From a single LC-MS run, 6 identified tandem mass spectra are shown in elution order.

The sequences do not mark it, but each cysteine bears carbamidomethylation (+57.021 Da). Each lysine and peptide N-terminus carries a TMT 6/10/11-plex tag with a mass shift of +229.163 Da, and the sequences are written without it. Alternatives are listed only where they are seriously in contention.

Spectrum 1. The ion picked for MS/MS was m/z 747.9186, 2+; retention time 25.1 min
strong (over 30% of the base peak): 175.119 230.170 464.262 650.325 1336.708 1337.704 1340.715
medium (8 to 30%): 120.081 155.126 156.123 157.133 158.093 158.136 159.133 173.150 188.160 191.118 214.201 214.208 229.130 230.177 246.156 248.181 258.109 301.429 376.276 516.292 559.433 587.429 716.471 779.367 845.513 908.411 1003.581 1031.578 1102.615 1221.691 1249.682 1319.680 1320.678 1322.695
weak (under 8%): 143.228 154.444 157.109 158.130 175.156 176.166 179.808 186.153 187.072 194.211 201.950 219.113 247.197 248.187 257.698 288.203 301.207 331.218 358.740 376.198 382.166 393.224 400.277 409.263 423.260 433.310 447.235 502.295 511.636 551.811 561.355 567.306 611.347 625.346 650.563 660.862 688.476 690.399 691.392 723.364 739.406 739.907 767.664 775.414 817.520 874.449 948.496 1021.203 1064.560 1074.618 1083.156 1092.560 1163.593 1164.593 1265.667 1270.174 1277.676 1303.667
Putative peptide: KEEGEAFAR, 99%
Modifications: only the fixed ones
Monoisotopic mass: 1493.8244 Da
Precursor error: -1.2 ppm
Observed mass: 1493.823 Da
Peak labels:
  120.081 immonium F
  157.109 y1-H2O+
  158.093 y1-NH3+
  175.119 y1+
  229.130 y2-NH3+
  230.170 intact tag
  246.156 y2+
  258.109 internal-GEA
  376.198 y3-NH3+
  393.224 y3+
  447.235 y4-NH3+
  464.262 y4+
  516.292 b5++
  551.811 b6++
  559.433 a1+
  587.429 b1+
  625.346 b7++
  650.325 y6+
  660.862 b8++
  688.476 a2+
  716.471 b2+
  739.406 precursor-NH3++
  739.907 precursor-NH3++ M+1
  779.367 y7+
  817.520 a3+
  845.513 b3+
  908.411 y8+
  1003.581 a5+
  1031.578 b5+
  1074.618 a6+
  1102.615 b6+
  1221.691 a7+
  1249.682 b7+

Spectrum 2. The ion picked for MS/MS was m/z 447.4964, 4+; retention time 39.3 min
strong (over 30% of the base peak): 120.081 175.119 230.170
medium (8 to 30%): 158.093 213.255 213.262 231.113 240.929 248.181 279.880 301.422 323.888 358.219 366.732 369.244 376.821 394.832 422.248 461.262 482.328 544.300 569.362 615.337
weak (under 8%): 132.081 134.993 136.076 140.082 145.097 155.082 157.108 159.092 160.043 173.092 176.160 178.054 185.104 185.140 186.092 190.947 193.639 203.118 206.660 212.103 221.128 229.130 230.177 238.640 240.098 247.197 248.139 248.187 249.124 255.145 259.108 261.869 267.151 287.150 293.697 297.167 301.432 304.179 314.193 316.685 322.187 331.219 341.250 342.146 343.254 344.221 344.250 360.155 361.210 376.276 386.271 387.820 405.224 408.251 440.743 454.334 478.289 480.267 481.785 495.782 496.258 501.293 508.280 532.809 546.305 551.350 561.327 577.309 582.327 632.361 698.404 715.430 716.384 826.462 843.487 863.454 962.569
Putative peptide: RISEQFTAM(+15.99)FRR, 99%
Modifications: oxidation on M9
Monoisotopic mass: 1785.9511 Da
Precursor error: +3.0 ppm
Observed mass: 1785.956 Da
Peak labels:
  120.081 immonium F
  157.108 y1-H2O+
  158.093 y1-NH3+
  175.119 y1+
  193.639 b1++
  230.170 intact tag
  293.697 b3++
  314.193 y2-NH3+
  331.219 y2+
  358.219 b4++
  386.271 b1+
  422.248 b5++
  461.262 y3-NH3+
  478.289 y3+
  482.328 b2-NH3+
  495.782 b6++
  546.305 b7++
  561.327 y4-CH4SO+
  569.362 b3-NH3+
  632.361 y5-CH4SO+
  698.404 b4-NH3+
  715.430 b4+
  826.462 b5-NH3+
  843.487 b5+

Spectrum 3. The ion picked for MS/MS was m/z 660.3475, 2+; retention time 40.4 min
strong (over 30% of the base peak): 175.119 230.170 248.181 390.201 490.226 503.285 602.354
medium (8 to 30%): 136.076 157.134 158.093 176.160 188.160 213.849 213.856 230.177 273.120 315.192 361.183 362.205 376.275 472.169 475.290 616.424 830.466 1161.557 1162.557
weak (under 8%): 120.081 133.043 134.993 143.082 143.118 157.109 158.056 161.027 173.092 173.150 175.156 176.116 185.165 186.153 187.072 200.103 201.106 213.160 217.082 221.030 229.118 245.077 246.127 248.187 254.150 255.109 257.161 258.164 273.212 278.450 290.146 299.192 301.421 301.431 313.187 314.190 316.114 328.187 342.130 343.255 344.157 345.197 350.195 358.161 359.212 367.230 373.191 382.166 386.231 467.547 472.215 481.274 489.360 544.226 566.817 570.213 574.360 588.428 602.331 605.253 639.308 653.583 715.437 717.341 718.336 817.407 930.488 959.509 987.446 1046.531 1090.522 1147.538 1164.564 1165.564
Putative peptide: CLVIDEADR, 99%
Modifications: only the fixed ones
Monoisotopic mass: 1318.6754 Da
Precursor error: +3.8 ppm
Observed mass: 1318.680 Da
Peak labels:
  133.043 immonium C(cam)
  157.109 y1-H2O+
  158.093 y1-NH3+
  175.119 y1+
  185.165 internal-LV-CO
  187.072 internal-AD
  213.160 internal-LV
  217.082 internal-DE-CO
  229.118 internal-ID
  230.170 intact tag
  245.077 internal-DE
  273.120 y2-NH3+
  290.146 y2+
  316.114 internal-DEA
  328.187 internal-VID
  344.157 y3-NH3+
  358.161 internal-IDE
  361.183 y3+
  362.205 a1+
  390.201 b1+
  472.215 y4-H2O+
  475.290 a2+
  490.226 y4+
  503.285 b2+
  574.360 a3+
  602.354 b3+
  605.253 y5+
  715.437 b4+
  718.336 y6+
  817.407 y7+
  830.466 b5+
  930.488 y8+
  959.509 b6+

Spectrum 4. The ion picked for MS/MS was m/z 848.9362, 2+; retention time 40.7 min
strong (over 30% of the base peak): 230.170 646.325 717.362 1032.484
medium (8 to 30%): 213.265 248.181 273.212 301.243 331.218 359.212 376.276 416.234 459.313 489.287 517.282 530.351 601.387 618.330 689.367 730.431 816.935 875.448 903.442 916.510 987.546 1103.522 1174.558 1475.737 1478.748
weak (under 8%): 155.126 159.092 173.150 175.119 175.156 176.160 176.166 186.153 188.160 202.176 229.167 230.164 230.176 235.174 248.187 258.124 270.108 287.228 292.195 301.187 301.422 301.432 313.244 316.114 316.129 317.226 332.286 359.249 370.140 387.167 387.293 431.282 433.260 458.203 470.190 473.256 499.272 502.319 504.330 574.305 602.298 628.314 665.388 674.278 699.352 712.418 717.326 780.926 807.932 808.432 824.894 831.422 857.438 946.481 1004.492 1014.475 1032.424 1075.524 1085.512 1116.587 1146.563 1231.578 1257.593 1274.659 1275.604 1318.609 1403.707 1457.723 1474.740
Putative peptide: EGTEAWEAAM(+15.99)K, 99%
Modifications: oxidation on M10
Monoisotopic mass: 1695.8544 Da
Precursor error: +2.0 ppm
Observed mass: 1695.858 Da
Peak labels:
  159.092 immonium W
  230.170 intact tag
  331.218 a1+
  359.212 b1+
  359.249 y1-NH3+
  376.276 y1+
  387.167 internal-EAW
  416.234 b2+
  458.203 internal-AWEA
  459.313 y2-CH4SO+
  489.287 a3+
  499.272 b3-H2O+
  517.282 b3+
  530.351 y3-CH4SO+
  601.387 y4-CH4SO+
  618.330 a4+
  628.314 b4-H2O+
  646.325 b4+
  665.388 y4+
  689.367 a5+
  699.352 b5-H2O+
  717.362 b5+
  730.431 y5-CH4SO+
  816.935 precursor-CH4SO++
  875.448 a6+
  903.442 b6+
  916.510 y6-CH4SO+
  987.546 y7-CH4SO+
  1004.492 a7+
  1014.475 b7-H2O+
  1032.484 b7+
  1075.524 a8+
  1085.512 b8-H2O+
  1103.522 b8+
  1116.587 y8-CH4SO+
  1146.563 a9+
  1174.558 b9+
  1257.593 b10-CH4SO+
  1274.659 y10-CH4SO+

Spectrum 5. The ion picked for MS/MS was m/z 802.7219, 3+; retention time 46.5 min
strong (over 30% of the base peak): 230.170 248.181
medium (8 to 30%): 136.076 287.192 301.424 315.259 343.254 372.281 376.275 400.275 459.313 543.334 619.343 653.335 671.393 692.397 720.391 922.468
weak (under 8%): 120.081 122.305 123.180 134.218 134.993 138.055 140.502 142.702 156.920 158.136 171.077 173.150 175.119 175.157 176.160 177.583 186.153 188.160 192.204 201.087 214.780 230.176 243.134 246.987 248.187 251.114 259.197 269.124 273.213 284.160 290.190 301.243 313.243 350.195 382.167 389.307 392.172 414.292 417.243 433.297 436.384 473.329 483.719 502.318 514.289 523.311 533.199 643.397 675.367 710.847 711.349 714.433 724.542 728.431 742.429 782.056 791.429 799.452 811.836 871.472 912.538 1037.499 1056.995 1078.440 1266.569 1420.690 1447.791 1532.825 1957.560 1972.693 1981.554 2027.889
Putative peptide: LAEQAERYDDMATCM(+15.99)K, 90% or LAEQAERYDDM(+15.99)ATCMK, 5%
Too few site-determining ions to place the modification firmly.
Modifications: oxidation on M15
Monoisotopic mass: 2405.1431 Da
Precursor error: +0.3 ppm
Observed mass: 2405.144 Da
Peak labels (best match):
  136.076 immonium Y
  230.170 intact tag
  315.259 a1+
  343.254 b1+
  376.275 y1+
  414.292 b2+
  459.313 y2-CH4SO+
  514.289 b7++
  523.311 y2+
  543.334 b3+
  619.343 y3-CH4SO+
  643.397 a4+
  653.335 b9++
  671.393 b4+
  710.847 b10++
  711.349 b10++ M+1
  714.433 a5+
  720.391 y4-CH4SO+
  742.429 b5+
  791.429 y5-CH4SO+
  871.472 b6+
  922.468 y6-CH4SO+
  1037.499 y7-CH4SO+
  1420.690 b10+

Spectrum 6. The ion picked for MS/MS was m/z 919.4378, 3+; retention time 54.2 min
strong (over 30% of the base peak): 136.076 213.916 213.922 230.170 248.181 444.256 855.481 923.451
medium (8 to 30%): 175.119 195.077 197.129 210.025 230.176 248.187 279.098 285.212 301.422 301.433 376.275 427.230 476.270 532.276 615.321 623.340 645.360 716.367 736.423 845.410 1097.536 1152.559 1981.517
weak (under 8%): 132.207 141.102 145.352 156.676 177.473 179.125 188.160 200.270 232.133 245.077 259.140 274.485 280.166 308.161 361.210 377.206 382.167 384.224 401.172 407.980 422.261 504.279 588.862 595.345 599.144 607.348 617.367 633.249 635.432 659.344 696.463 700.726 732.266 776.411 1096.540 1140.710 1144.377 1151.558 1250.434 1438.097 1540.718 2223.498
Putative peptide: MGNLYDIDEDQM(+15.99)LQETGNPATR, 90%
Modifications: oxidation on M12
Monoisotopic mass: 2755.2632 Da
Precursor error: +10.3 ppm
Observed mass: 2755.292 Da
Peak labels:
  136.076 immonium Y
  175.119 y1+
  230.170 intact tag
  259.140 y2-NH3+
  308.161 y6++
  361.210 b1+
  427.230 y4-NH3+
  444.256 y4+
  504.279 a3+
  532.276 b3+
  615.321 y6+
  617.367 a4+
  645.360 b4+
  716.367 y7+
  845.410 y8+
  923.451 b6+
  1151.558 b8+

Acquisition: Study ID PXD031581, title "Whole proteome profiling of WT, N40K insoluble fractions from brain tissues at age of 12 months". Sample organism: Mus musculus. Proteolytic enzyme: trypsin. Run on Q Exactive HF, fragmented with HCD.